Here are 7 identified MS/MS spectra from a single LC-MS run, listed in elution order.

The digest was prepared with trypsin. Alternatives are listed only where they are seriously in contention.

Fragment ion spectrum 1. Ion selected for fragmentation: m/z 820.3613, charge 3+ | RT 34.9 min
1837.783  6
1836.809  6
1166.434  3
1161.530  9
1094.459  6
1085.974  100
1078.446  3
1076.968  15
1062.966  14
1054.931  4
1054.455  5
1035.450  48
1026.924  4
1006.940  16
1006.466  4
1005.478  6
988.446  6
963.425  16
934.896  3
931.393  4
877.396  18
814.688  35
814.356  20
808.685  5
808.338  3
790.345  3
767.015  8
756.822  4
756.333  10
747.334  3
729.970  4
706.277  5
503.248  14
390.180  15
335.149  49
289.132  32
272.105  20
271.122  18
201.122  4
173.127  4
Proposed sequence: C(+57.02)KTGSGDIENYNDATQVRDC(+57.02)R, 0.90
Matched peaks:
1837.783  6 unknown
1836.809  6 unknown
1166.434  3 unknown
1161.530  9 unknown
1094.459  6 unknown
1085.974  100 y19(2+)
1078.446  3 unknown
1076.968  15 y19-H2O(2+)
1062.966  14 b19(2+)
1054.931  4 unknown
1054.455  5 b19-NH3(2+)
1035.450  48 y18(2+)
1026.924  4 unknown
1006.940  16 y17(2+)
1006.466  4 unknown
1005.478  6 unknown
988.446  6 unknown
963.425  16 y16(2+)
934.896  3 unknown
931.393  4 unknown
877.396  18 y14(2+)
814.688  35 precursor-NH3(3+)
814.356  20 precursor-H2O(3+)
808.685  5 unknown
808.338  3 unknown
790.345  3 unknown
767.015  8 y20(3+)
756.822  4 unknown
756.333  10 y12(2+)
747.334  3 y12-H2O(2+)
729.970  4 unknown
706.277  5 b7
503.248  14 y8(2+)
390.180  15 b3
335.149  49 y2
289.132  32 b2
272.105  20 b2-NH3
271.122  18 b2-H2O
201.122  4 unknown
173.127  4 unknown

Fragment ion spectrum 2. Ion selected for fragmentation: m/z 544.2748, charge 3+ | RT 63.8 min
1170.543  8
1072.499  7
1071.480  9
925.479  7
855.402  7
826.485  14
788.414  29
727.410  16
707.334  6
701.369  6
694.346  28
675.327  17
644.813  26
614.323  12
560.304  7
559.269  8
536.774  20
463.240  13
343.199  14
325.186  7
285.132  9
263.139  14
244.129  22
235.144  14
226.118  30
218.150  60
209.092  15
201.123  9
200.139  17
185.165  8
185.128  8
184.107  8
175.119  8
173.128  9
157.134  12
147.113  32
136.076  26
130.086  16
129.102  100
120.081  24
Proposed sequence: DKVTDFHLDNLDAK, 0.99
Matched peaks:
1170.543  8 y10-NH3
1072.499  7 unknown
1071.480  9 unknown
925.479  7 y8
855.402  7 unknown
826.485  14 unknown
788.414  29 y7
727.410  16 unknown
707.334  6 b12(2+)
701.369  6 unknown
694.346  28 y12(2+)
675.327  17 y6
644.813  26 y11(2+)
614.323  12 unknown
560.304  7 y5
559.269  8 b5
536.774  20 y9(2+)
463.240  13 y8(2+)
343.199  14 b3
325.186  7 b3-H2O
285.132  9 int. FH
263.139  14 unknown
244.129  22 b2
235.144  14 unknown
226.118  30 b2-H2O
218.150  60 y2
209.092  15 unknown
201.123  9 y2-NH3
200.139  17 y2-H2O
185.165  8 unknown
185.128  8 unknown
184.107  8 unknown
175.119  8 unknown
173.128  9 unknown
157.134  12 unknown
147.113  32 y1
136.076  26 unknown
130.086  16 y1-NH3
129.102  100 y1-H2O
120.081  24 F immonium

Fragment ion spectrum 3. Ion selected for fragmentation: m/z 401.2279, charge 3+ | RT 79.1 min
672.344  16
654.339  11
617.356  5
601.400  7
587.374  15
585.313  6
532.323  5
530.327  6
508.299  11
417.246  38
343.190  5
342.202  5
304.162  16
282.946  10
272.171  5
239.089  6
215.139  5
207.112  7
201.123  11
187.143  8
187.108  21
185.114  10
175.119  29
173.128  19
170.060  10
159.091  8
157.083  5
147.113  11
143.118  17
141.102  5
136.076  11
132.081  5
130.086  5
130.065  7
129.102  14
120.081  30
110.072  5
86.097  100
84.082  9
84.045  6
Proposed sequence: WRLESIIER, 0.99
Matched peaks:
672.344  16 b5
654.339  11 b5-H2O
617.356  5 y5
601.400  7 unknown
587.374  15 unknown
585.313  6 b4
532.323  5 unknown
530.327  6 y4
508.299  11 y8(2+)
417.246  38 y3
343.190  5 b2
342.202  5 unknown
304.162  16 y2
282.946  10 unknown
272.171  5 unknown
239.089  6 unknown
215.139  5 unknown
207.112  7 unknown
201.123  11 int. SI
187.143  8 unknown
187.108  21 unknown
185.114  10 unknown
175.119  29 y1
173.128  19 int. SI-CO
170.060  10 unknown
159.091  8 W immonium
157.083  5 unknown
147.113  11 unknown
143.118  17 unknown
141.102  5 unknown
136.076  11 unknown
132.081  5 unknown
130.086  5 unknown
130.065  7 unknown
129.102  14 unknown
120.081  30 unknown
110.072  5 unknown
86.097  100 L/I immonium
84.082  9 unknown
84.045  6 E-H2O immonium

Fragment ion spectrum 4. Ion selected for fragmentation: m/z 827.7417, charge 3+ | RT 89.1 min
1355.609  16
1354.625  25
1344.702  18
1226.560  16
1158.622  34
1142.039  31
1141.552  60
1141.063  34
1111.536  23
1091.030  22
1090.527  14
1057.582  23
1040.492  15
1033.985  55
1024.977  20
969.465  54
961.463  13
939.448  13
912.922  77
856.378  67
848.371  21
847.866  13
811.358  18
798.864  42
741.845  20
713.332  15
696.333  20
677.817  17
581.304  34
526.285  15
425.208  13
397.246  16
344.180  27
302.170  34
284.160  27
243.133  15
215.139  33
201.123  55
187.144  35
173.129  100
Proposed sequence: TVTLELLDNGAGADATKDDGVYSR, 0.99
Matched peaks:
1355.609  16 unknown
1354.625  25 y13
1344.702  18 unknown
1226.560  16 y11
1158.622  34 unknown
1142.039  31 unknown
1141.552  60 unknown
1141.063  34 unknown
1111.536  23 y10
1091.030  22 y21(2+) isotope
1090.527  14 y21(2+)
1057.582  23 unknown
1040.492  15 y9
1033.985  55 y20(2+)
1024.977  20 y20-H2O(2+)
969.465  54 y19(2+)
961.463  13 unknown
939.448  13 y8
912.922  77 y18(2+)
856.378  67 y17(2+)
848.371  21 y17-NH3(2+) isotope
847.866  13 y17-NH3(2+)
811.358  18 y7
798.864  42 y16(2+)
741.845  20 y15(2+)
713.332  15 y14(2+)
696.333  20 y6
677.817  17 y13(2+)
581.304  34 y5
526.285  15 b5-H2O
425.208  13 unknown
397.246  16 b4-H2O
344.180  27 int. TLE
302.170  34 b3
284.160  27 b3-H2O
243.133  15 int. LE
215.139  33 int. TL
201.123  55 b2
187.144  35 int. TL-CO
173.129  100 a2

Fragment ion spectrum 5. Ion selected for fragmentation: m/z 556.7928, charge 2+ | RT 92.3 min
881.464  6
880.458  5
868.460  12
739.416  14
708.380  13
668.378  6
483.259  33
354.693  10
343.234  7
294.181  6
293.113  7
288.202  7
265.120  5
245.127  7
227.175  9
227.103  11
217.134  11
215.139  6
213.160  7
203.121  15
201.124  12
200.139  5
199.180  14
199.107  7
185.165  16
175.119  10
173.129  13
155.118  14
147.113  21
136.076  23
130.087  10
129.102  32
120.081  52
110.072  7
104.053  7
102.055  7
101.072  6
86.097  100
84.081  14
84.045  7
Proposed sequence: FPEAFVQFK, 0.99
Matched peaks:
881.464  6 unknown
880.458  5 unknown
868.460  12 y7
739.416  14 y6
708.380  13 unknown
668.378  6 y5
483.259  33 y8(2+)
354.693  10 unknown
343.234  7 unknown
294.181  6 y2
293.113  7 unknown
288.202  7 unknown
265.120  5 unknown
245.127  7 b2
227.175  9 unknown
227.103  11 unknown
217.134  11 a2
215.139  6 unknown
213.160  7 unknown
203.121  15 unknown
201.124  12 unknown
200.139  5 unknown
199.180  14 unknown
199.107  7 unknown
185.165  16 unknown
175.119  10 unknown
173.129  13 unknown
155.118  14 unknown
147.113  21 y1
136.076  23 unknown
130.087  10 y1-NH3
129.102  32 y1-H2O
120.081  52 F immonium
110.072  7 unknown
104.053  7 unknown
102.055  7 E immonium
101.072  6 Q immonium
86.097  100 unknown
84.081  14 K-NH3 immonium
84.045  7 E-H2O immonium

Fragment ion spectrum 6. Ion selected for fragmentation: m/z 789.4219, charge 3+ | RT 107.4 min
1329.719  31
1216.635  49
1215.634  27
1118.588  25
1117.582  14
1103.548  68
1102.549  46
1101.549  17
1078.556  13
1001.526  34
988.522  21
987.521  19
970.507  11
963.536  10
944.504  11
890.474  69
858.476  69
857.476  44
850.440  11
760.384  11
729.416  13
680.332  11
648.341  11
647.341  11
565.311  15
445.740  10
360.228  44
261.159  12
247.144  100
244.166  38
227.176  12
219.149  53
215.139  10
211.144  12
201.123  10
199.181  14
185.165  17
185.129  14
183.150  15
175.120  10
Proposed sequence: LPDDVVNKLEELGSQETAALPK, 0.90
Matched peaks:
1329.719  31 unknown
1216.635  49 unknown
1215.634  27 unknown
1118.588  25 unknown
1117.582  14 unknown
1103.548  68 unknown
1102.549  46 unknown
1101.549  17 unknown
1078.556  13 y20(2+)
1001.526  34 y10
988.522  21 unknown
987.521  19 unknown
970.507  11 unknown
963.536  10 y18(2+)
944.504  11 y9
890.474  69 unknown
858.476  69 unknown
857.476  44 y8
850.440  11 unknown
760.384  11 unknown
729.416  13 y7
680.332  11 unknown
648.341  11 unknown
647.341  11 unknown
565.311  15 unknown
445.740  10 unknown
360.228  44 unknown
261.159  12 unknown
247.144  100 unknown
244.166  38 y2
227.176  12 unknown
219.149  53 unknown
215.139  10 unknown
211.144  12 b2
201.123  10 unknown
199.181  14 unknown
185.165  17 unknown
185.129  14 unknown
183.150  15 a2
175.120  10 unknown

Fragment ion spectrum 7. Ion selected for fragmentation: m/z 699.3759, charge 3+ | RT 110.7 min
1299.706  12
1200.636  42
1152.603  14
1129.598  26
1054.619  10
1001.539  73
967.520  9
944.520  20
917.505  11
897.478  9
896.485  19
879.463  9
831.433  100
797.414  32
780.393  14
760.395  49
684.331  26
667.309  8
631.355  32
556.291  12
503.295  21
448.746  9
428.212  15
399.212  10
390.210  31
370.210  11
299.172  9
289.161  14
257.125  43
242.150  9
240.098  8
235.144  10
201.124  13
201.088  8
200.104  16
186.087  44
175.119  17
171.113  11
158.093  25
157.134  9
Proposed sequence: NAALDAQLVAQGIAEQLTNR, 0.99
Matched peaks:
1299.706  12 y12
1200.636  42 y11
1152.603  14 b12
1129.598  26 y10
1054.619  10 unknown
1001.539  73 y9
967.520  9 b10
944.520  20 y8
917.505  11 unknown
897.478  9 unknown
896.485  19 b9
879.463  9 b9-NH3
831.433  100 y7
797.414  32 b8
780.393  14 b8-NH3
760.395  49 y6
684.331  26 b7
667.309  8 b7-NH3
631.355  32 y5
556.291  12 y10-H2O(2+)
503.295  21 y4
448.746  9 unknown
428.212  15 int. LDAQ
399.212  10 unknown
390.210  31 y3
370.210  11 b4
299.172  9 int. VAQ
289.161  14 y2
257.125  43 b3
242.150  9 int. QL
240.098  8 b3-NH3
235.144  10 unknown
201.124  13 unknown
201.088  8 int. AE
200.104  16 int. AQ
186.087  44 b2
175.119  17 y1
171.113  11 int. VA
158.093  25 a2
157.134  9 unknown